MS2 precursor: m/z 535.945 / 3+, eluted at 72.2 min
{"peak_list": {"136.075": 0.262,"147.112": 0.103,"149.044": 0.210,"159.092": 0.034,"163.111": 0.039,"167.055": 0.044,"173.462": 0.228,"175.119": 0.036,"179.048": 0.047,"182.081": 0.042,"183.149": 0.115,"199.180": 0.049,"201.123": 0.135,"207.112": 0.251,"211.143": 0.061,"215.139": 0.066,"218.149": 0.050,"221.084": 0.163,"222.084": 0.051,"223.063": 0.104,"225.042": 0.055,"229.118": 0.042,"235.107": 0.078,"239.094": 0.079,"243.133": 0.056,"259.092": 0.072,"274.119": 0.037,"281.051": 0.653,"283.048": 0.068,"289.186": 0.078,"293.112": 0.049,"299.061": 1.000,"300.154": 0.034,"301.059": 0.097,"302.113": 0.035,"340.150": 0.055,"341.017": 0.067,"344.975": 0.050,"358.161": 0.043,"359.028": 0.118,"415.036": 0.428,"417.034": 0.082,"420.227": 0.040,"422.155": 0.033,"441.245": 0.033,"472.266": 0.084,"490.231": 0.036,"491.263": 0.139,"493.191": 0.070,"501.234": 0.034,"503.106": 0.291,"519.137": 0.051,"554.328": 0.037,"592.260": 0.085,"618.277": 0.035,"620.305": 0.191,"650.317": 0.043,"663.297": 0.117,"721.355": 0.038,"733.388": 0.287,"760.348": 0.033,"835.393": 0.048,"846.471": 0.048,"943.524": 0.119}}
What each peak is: y1 at 147.11, y2 at 218.15, y3 at 289.19, y4 at 420.23, y5 at 491.26, y6 at 620.31, y7 at 733.39, y8 at 846.47, y9 at 943.52, y9++ at 472.27, b2 at 235.11, b4 at 493.19, b5 at 592.26, b6 at 663.30, b7 at 760.35, y2-NH3 at 201.12, a2 at 207.11, internal AMA at 274.12, internal EVA at 300.15, internal EEV-H2O at 340.15, internal EEV at 358.16, internal YEE at 422.16, imm Y at 136.08
First choice: AYEEVAPILEAMAAK
Probability: 99%
Elemental formula: C72H116N16O23S
Monoisotopic mass: 1604.8120 Da
Matched intensity: 33%
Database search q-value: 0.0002
Neutral mass: 1604.813 Da
Order not shown by the fragments: A1-Y2

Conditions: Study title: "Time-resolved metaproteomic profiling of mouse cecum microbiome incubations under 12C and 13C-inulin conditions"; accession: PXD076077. The proteins were cleaved with trypsin. Fragmentation was carried out by HCD, with Orbitrap Fusion as the instrument.